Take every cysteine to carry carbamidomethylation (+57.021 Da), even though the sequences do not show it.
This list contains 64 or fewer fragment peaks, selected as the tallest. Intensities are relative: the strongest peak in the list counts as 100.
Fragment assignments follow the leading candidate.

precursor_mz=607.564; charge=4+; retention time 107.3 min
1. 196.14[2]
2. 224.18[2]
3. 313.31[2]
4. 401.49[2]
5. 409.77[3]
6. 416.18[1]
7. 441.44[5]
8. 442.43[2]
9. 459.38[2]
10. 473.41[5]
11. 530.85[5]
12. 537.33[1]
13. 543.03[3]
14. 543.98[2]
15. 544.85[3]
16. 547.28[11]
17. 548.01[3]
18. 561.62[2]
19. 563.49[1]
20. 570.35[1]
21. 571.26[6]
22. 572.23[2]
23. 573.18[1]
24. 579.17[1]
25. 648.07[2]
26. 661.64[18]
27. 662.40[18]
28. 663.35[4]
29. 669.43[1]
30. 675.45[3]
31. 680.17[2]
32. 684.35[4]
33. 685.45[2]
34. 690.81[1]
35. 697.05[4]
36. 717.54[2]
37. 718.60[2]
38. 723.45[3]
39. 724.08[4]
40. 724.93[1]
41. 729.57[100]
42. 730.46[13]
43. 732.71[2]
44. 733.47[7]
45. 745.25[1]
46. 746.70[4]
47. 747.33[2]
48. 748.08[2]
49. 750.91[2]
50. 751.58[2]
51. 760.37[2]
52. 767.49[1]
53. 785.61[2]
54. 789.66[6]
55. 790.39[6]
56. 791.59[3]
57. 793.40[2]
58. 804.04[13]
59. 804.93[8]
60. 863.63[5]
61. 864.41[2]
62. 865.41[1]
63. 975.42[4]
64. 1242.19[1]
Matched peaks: 729.57 y18 3+ | 661.64 y10 2+ | 804.04 y13 2+ | 571.26 y4 | 975.42 b9-NH3 | 675.45 b12-H2O 2+ | 572.23 y4 isotope
Interpretation: QLPFR(+6)GDDGIFDDNFIEER(+6)K(+4) [0.99]
Monoisotopic mass: 2426.2207 Da
Intensity explained: 44%
Bonds covered: 4 of 19
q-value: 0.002
Protein's organism: Homo sapiens
Measured neutral mass: 2426.227 Da

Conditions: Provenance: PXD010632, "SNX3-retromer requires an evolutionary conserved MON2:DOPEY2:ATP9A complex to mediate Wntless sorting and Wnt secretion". Sample organism: Homo sapiens. Experimental condition: strain: RPE-1; material: cell lysate; extract: GFP nanotrap immunoprecipitation; silac channels: GFP (light), GFP-SNX3 (medium), GFP-SNX12 (heavy). Digestion: trypsin. For these measurements the instrument was LTQ Orbitrap Velos and fragmentation was done by CID. MS2 resolution: low (0.5 m/z tolerance).